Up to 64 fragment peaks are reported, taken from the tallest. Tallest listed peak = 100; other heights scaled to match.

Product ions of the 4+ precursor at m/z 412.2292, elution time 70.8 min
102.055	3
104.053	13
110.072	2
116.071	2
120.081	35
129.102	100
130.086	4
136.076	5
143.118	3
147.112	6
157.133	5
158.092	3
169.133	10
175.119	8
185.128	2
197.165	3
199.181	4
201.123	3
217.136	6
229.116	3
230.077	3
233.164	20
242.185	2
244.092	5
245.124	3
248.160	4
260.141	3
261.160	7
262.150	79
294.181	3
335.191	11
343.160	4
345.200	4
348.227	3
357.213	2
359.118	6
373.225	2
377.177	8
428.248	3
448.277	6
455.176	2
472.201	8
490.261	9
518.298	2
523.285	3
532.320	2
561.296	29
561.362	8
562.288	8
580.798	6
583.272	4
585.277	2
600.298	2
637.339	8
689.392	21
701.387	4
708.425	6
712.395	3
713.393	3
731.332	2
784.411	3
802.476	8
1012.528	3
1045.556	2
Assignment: IMKLDNEIKALDSR
Chance of being right: 0.99
Calculated monoisotopic mass: 1644.8869 Da; Precursor error: +0.5 ppm; Organism: Homo sapiens; Measured neutral mass: 1644.888 Da; Order not shown by the fragments: I1-M2, N6-E7
Interpreted peaks: y(1) 175.119, y(2) 262.150, y(3) 377.177, y(4) 490.261, y(5) 561.296, y(6) 689.392, y(6)^2 345.200, y(7) 802.476, y(9) 1045.556, y(9)^2 523.285, y(10)^2 580.798, y(11)^2 637.339, y(12)^2 701.387, b(3) 373.225, y(1)-17 158.092, y(2)-17 245.124, a(2) 217.136, int LDN 343.160, int KLD 357.213, int DNE 359.118, int KALD 428.248, int LDNE 472.201, E immonium 102.055, M immonium 104.053

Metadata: The sample analysed here came from Homo sapiens. The sample: material: peripheral blood mononuclear cells; treatment: untreated control; extract: nuclear proteins; method: Q Exactive LC-MS/MS. Digestion: trypsin. The spectra were recorded with HCD fragmentation.